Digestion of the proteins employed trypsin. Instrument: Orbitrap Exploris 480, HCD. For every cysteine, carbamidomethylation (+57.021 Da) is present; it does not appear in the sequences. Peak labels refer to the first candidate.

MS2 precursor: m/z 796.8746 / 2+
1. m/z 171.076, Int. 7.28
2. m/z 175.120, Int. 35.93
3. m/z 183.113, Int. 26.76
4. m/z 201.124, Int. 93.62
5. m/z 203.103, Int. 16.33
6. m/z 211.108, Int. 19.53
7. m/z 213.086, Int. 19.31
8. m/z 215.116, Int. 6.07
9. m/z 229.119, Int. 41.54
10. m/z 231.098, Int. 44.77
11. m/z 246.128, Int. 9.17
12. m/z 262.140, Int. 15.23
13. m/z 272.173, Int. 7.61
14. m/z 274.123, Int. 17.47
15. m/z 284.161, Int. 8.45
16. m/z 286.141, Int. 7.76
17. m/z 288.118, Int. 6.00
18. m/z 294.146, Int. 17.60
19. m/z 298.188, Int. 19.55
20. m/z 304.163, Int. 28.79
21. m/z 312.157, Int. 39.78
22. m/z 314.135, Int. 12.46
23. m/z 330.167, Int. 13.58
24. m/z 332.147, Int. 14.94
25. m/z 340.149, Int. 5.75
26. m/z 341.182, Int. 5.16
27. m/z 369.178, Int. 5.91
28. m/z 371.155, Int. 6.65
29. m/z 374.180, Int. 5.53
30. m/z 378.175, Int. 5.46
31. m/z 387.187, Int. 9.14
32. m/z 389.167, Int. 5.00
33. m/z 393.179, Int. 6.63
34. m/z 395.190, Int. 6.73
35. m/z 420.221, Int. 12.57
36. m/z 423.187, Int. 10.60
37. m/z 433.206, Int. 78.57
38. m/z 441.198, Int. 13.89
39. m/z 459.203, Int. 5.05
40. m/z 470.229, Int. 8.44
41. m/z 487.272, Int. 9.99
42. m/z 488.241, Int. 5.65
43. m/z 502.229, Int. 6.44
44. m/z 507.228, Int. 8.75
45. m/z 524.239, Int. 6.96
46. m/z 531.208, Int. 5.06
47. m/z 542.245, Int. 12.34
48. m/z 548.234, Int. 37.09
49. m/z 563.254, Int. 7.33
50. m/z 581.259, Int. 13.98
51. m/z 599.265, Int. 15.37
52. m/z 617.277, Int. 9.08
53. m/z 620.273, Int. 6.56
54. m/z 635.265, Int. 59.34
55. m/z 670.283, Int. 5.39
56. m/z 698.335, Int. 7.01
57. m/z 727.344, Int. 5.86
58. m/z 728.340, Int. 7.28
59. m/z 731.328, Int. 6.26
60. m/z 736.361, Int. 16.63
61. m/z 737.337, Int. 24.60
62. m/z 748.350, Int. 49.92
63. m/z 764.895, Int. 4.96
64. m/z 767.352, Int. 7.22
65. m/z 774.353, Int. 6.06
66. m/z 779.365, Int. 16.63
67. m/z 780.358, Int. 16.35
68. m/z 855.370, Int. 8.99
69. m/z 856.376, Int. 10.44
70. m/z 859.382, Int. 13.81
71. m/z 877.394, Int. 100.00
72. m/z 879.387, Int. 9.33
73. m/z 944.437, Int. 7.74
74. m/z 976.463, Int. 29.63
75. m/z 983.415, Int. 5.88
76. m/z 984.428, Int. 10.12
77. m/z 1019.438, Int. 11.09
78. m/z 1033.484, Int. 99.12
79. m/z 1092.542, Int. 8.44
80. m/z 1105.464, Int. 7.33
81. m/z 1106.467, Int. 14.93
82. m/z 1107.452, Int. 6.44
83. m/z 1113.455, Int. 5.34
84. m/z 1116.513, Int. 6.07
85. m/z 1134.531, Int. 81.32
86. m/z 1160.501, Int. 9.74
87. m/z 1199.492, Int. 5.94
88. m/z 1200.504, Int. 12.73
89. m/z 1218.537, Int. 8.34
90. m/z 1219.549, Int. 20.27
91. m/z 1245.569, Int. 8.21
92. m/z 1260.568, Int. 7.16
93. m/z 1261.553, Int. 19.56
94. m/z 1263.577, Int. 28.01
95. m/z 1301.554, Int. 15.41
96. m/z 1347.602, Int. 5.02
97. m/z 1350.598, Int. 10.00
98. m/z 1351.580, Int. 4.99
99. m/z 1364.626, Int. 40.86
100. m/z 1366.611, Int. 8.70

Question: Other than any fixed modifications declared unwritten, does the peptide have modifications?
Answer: Yes (deamidation on N11).

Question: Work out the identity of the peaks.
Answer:
mz,ion
175.120,y1
304.163,y2
433.206,y3
548.234,y4
635.265,y5
748.350,y6
877.394,y7
976.463,y8
1033.484,y9
1134.531,y10
1263.577,y11
1364.626,y12
229.119,b2
330.167,b3
617.277,b6
531.208,y4-NH3
731.328,y6-NH3
859.382,y7-H2O
1116.513,y10-H2O
1245.569,y11-H2O
1347.602,y12-NH3
211.108,b2-H2O
312.157,b3-H2O
441.198,b4-H2O
542.245,b5-H2O
599.265,b6-H2O
698.335,b7-H2O
201.124,a2
203.103,int. TE-CO
213.086,int. TE-H2O
231.098,int. TE
286.141,int. GVE
288.118,int. ETG
314.135,int. TET-H2O
332.147,int. TET
387.187,int. ETGV
389.167,int. TETG

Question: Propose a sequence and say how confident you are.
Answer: EVTETGVELSN(deam)EER
Match confidence: 90%